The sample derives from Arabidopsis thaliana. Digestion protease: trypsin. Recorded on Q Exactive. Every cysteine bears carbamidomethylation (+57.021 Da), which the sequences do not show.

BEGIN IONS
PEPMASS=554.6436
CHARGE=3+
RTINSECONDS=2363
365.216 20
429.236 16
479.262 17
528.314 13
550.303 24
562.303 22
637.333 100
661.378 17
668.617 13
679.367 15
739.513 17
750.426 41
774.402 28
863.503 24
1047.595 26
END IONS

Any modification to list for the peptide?
Nope.

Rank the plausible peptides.
* SDIIVSPSILSANFAK, probability 0.99

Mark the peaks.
[(365.216, "y3"), (429.236, "b4"), (479.262, "y4"), (550.303, "y5"), (637.333, "y6"), (750.426, "y7"), (863.503, "y8"), (1047.595, "y10")]